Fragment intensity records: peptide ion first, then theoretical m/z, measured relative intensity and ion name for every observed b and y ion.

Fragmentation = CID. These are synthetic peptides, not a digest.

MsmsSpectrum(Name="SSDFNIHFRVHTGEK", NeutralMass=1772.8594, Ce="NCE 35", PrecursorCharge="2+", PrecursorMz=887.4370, peak_mz=[290.10, 333.18, 401.18, 434.22, 437.17, 474.71, 551.21, 552.76, 555.79, 571.28, 602.30, 612.34, 664.29, 669.36, 670.35, 721.35, 742.89, 749.86, 800.40, 801.35, 814.38, 826.45, 843.92, 948.42, 973.52, 1104.52, 1110.58, 1203.59, 1223.66, 1337.71, 1340.65, 1441.70, 1498.72, 1599.80], rel_int=[22, 45, 11, 270, 22, 11, 67, 22, 34, 157, 22, 56, 90, 123, 191, 79, 999, 135, 247, 225, 573, 292, 202, 168, 326, 213, 561, 303, 90, 22, 337, 56, 22, 22], label=["b3", "y3", "b7^2+", "y4", "b4", "b8^2+", "b5", "b9^2+", "y9^2+", "y5", "b10^2+", "y10^2+", "b6", "y11^2+", "y6", "b12^2+", "y12^2+", "b13^2+", "y13^2+", "b7", "b14^2+", "y7", "y14^2+", "b8", "y8", "b9", "y9", "b10", "y10", "y11", "b11", "b12", "b13", "y13"])

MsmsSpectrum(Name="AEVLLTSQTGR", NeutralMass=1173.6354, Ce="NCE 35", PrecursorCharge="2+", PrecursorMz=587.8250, peak_mz=[175.12, 201.09, 232.14, 300.16, 333.19, 381.71, 413.24, 438.25, 461.25, 487.79, 526.32, 548.28, 552.31, 627.37, 649.33, 714.40, 762.41, 842.46, 875.49, 943.51, 974.56, 1000.53], rel_int=[24, 108, 96, 253, 325, 12, 253, 36, 229, 205, 554, 530, 48, 289, 999, 108, 541, 217, 325, 120, 108, 60], label=["y1", "b2", "y2", "b3", "y3", "y7^2+", "b4", "y8^2+", "y4", "y9^2+", "b5", "y5", "y10^2+", "b6", "y6", "b7", "y7", "b8", "y8", "b9", "y9", "b10"])

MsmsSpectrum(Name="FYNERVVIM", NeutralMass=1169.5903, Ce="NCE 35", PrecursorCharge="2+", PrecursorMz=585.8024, peak_mz=[263.14, 311.14, 362.21, 405.20, 425.18, 430.74, 454.73, 461.28, 511.28, 554.22, 617.38, 710.33, 746.42, 809.39, 860.47, 908.46, 1021.55, 1023.53], rel_int=[430, 60, 30, 50, 20, 20, 150, 60, 849, 160, 40, 40, 40, 100, 200, 999, 290, 10], label=["y2", "b2", "y3", "b6^2+", "b3", "y7^2+", "b7^2+", "y4", "b8^2+", "b4", "y5", "b5", "y6", "b6", "y7", "b7", "b8", "y8"])

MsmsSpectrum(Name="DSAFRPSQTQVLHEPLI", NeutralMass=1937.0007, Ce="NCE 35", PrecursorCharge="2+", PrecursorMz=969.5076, peak_mz=[342.24, 471.28, 559.76, 577.27, 608.34, 609.30, 665.84, 721.42, 734.37, 759.43, 798.89, 820.49, 832.96, 847.42, 868.48, 889.42, 903.96, 911.99, 948.55, 990.46, 1049.60, 1118.52, 1217.59, 1330.68, 1361.74, 1467.73, 1596.78], rel_int=[40, 20, 30, 50, 60, 40, 20, 40, 260, 10, 999, 20, 20, 90, 20, 80, 310, 270, 10, 10, 10, 40, 170, 310, 40, 140, 190], label=["y3", "y4", "b10^2+", "b5", "y5", "b11^2+", "b12^2+", "y6", "b13^2+", "y13^2+", "b14^2+", "y7", "y14^2+", "b15^2+", "y15^2+", "b8", "b16^2+", "y16^2+", "y8", "b9", "y9", "b10", "b11", "b12", "y12", "b13", "b14"])

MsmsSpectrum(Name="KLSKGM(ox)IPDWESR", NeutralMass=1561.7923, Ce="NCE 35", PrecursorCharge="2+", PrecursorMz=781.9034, peak_mz=[242.19, 262.15, 329.22, 391.19, 451.72, 457.31, 514.33, 577.27, 617.80, 651.33, 661.37, 692.30, 694.85, 717.86, 774.45, 789.35, 902.44, 986.53, 1049.47, 1106.49, 1172.61, 1234.59, 1301.66, 1321.62, 1388.69, 1434.70], rel_int=[20, 190, 30, 20, 10, 190, 20, 999, 100, 20, 400, 80, 20, 420, 140, 420, 150, 549, 70, 460, 30, 50, 160, 90, 20, 20], label=["b2", "y2", "b3", "y3", "y7^2+", "b4", "b5", "y4", "y10^2+", "b11^2+", "b6", "y5", "b12^2+", "y12^2+", "b7", "y6", "y7", "b9", "y8", "y9", "b10", "y10", "b11", "y11", "b12", "y12"])